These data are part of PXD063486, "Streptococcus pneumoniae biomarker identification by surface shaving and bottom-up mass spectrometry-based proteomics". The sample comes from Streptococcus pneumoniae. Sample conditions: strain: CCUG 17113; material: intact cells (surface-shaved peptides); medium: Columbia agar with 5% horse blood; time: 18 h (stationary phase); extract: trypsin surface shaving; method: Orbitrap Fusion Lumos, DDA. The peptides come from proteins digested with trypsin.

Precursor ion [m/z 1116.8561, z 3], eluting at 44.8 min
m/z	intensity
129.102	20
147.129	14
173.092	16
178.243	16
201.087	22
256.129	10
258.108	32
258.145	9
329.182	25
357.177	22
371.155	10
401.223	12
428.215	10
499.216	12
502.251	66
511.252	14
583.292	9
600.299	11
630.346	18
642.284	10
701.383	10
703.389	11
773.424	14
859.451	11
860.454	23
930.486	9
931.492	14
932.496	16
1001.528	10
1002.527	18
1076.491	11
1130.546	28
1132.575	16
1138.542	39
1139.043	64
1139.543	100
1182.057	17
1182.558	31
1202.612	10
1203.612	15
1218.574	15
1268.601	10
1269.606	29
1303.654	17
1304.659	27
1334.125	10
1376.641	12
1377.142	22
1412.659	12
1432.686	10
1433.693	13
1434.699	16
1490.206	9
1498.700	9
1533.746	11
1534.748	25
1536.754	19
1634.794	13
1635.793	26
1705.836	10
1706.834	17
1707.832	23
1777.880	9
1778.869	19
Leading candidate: AEGVATASETASPASNEAATTETAEAASAAKPEEK
Certainty: probable, 90%
Mods: none
Formula: C136H222N38O60
Monoisotopic mass: 3347.5488 Da
Share of listed intensity explained: 27%
Bonds covered: 11 of 34
Measured neutral mass: 3347.546 Da
Residues whose order the peaks leave open: A1-E2, T6-A7, S8-E25, S28-A29, P32-K35
Fragment assignments: 129.102 (y1-18) | 173.092 (a2) | 201.087 (b2) | 256.129 (internal ASP) | 258.108 (b3) | 258.145 (y2-18) | 329.182 (a4) | 357.177 (b4) | 428.215 (b5) | 499.216 (internal PASNE) | 502.251 (y4) | 511.252 (b6-18) | 600.299 (b7) | 630.346 (y5) | 701.383 (y6) | 859.451 (y8) | 930.486 (y9) | 1001.528 (y10)